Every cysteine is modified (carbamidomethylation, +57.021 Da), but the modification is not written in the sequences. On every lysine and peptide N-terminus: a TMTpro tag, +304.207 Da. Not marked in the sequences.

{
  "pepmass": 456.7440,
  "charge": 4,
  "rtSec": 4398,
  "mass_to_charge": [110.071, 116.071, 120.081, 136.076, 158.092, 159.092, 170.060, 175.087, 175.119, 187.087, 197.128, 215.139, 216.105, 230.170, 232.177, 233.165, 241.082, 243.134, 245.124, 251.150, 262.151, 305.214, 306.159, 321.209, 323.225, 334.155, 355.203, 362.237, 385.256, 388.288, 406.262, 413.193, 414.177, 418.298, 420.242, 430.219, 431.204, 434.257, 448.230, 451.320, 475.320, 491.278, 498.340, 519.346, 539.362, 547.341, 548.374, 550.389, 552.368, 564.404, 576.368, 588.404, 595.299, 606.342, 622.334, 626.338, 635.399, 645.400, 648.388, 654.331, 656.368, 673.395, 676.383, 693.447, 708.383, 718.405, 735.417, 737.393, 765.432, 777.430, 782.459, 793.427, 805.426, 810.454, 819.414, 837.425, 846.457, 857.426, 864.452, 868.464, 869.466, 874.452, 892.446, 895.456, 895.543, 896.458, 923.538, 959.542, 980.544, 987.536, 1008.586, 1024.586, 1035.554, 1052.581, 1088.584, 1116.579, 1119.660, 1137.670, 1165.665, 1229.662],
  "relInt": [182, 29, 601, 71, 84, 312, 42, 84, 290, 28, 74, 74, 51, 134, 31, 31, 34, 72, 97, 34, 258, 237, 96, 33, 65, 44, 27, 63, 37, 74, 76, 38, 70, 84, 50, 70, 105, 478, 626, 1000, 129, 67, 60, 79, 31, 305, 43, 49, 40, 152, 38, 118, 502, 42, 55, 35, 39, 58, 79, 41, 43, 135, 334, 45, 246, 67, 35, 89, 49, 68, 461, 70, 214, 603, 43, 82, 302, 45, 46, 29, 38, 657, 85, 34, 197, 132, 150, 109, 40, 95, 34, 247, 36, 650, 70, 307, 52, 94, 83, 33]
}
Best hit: M(+15.99)REHLELFWSR
Posterior probability: 99%
Modified residues: oxidation on M1
Monoisotopic mass: 1822.9473 Da
Precursor error: -0.2 ppm
Matched intensity: 51%
Backbone bonds with an ion: 8 of 10
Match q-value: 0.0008
Measured neutral mass: 1822.947 Da
Assignments: 175.119 = y1, 262.151 = y2, 448.230 = y3, 595.299 = y4, 708.383 = y5, 837.425 = y6, 737.393 = b3, 874.452 = b4, 987.536 = b5, 1116.579 = b6, 1229.662 = b7, 158.092 = y1-17, 245.124 = y2-17, 430.219 = y3-18, 431.204 = y3-17, 216.105 = y3-17^2+, 819.414 = y6-18, 673.395 = b3-64, 810.454 = b4-64, 857.426 = b4-17, 923.538 = b5-64, 1052.581 = b6-64, 1165.665 = b7-64, 846.457 = a4, 959.542 = a5, 1088.584 = a6, 110.071 = imm. H, 120.081 = imm. F, 159.092 = imm. W, 305.214 = intact tag

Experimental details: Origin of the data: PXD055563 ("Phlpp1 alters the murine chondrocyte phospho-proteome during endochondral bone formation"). Sample from Mus musculus. Conditions of this sample: material: chondrocytes; extract: total protein (unenriched); fraction: 07. Digested with trypsin. Note that the instrument was Orbitrap Fusion Lumos.